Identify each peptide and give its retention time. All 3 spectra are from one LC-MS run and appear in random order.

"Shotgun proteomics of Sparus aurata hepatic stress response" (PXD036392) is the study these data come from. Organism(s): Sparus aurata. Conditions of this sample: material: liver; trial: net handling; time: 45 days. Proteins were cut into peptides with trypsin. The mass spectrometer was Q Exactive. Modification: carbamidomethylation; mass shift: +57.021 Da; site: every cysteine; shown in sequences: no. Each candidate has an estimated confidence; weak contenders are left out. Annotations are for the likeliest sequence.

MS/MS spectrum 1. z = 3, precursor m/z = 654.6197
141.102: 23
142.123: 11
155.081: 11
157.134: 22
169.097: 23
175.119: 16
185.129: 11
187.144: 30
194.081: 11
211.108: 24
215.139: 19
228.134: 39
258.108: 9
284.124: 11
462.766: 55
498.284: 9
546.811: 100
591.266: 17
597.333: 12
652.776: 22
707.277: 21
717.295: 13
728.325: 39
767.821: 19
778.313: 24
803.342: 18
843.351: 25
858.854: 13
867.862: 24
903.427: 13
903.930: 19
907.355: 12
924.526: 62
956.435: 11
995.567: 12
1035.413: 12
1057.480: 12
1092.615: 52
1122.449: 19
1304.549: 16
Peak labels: 175.119: y1, 591.266: y4, 728.325: y5, 843.351: y6, 956.435: y7, 1057.480: y8, 1304.549: y10, 652.776: y10²⁺, 717.295: y11²⁺, 767.821: y12²⁺, 803.342: y13²⁺, 867.862: y14²⁺, 228.134: b2, 858.854: y14-H2O²⁺, 211.108: b2-NH3
Top candidate: VQEATESCTLDHCQQR
Confidence: 99%
RT: 21.1 min

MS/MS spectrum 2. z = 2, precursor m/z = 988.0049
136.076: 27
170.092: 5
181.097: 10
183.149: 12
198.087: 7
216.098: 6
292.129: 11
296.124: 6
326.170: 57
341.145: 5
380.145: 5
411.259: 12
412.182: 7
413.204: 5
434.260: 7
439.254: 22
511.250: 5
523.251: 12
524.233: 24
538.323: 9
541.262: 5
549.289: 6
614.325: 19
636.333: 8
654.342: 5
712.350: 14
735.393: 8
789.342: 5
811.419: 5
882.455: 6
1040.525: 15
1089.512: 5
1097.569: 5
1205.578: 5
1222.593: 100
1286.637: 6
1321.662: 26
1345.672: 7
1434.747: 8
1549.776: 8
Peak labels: 434.260: y4, 549.289: y5, 712.350: y6, 811.419: y7, 882.455: y8, 1222.593: y11, 1321.662: y12, 1434.747: y13, 1549.776: y14, 216.098: b2, 541.262: b5, 654.342: b6, 1205.578: y11-NH3, 198.087: b2-H2O, 296.124: b3-NH3, 523.251: b5-H2O, 524.233: b5-NH3, 636.333: b6-H2O, 326.170: int(PID), 341.145: int(PNE), 412.182: int(PNEA), 413.204: int(SPID), 439.254: int(PIDI), 511.250: int(PNEAV), 538.323: int(PIDIV), 136.076: immonium Y
Top candidate: QSPIDIVPNEAVYDSSLK
Confidence: 99%
RT: 108.6 min

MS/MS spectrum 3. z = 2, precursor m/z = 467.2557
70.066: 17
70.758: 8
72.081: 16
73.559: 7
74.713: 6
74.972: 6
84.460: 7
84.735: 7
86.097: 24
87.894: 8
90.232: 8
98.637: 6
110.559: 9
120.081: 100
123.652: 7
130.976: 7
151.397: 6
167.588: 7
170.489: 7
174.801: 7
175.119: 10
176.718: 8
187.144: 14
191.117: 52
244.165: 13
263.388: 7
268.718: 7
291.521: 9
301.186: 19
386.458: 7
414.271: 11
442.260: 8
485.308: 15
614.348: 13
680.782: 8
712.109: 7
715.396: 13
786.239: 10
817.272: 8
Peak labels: 244.165: y2, 301.186: y3, 414.271: y4, 485.308: y5, 614.348: y6, 715.396: y7, 191.117: a2, 70.066: immonium P, 86.097: immonium L/I, 120.081: immonium F
Top candidate: AFTEALGPK
Confidence: 99%
RT: 43.9 min